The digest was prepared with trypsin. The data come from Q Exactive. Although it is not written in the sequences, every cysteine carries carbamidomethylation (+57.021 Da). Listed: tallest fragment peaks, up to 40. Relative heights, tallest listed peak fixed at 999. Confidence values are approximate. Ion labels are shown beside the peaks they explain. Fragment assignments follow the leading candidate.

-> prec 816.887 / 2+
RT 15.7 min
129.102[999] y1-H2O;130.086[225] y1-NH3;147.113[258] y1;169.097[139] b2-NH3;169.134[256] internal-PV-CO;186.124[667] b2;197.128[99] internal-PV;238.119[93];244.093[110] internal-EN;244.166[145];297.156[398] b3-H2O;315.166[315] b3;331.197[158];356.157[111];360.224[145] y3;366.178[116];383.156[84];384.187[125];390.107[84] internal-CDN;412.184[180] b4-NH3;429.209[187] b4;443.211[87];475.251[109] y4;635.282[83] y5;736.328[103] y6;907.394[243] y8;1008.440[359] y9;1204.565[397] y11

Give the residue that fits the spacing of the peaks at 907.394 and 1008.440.
Here the gap is 101.046, a match for threonine (T) with its residue mass of 101.048.

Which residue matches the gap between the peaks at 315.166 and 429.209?
The match is asparagine (N): gap 114.043, residue mass 114.043.

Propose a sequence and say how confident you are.
GKENPVTGNTCDNVK
Probability: 99%
Runners-up: none in contention

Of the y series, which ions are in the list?
y1, y3, y4, y5, y6, y8, y9 and y11.

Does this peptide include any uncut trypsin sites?
1 left uncut: after K2.

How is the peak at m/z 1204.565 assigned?
mz=1204.565; ion=y11; description=the last 11 residues (PVTGNTCDNVK), charge 1+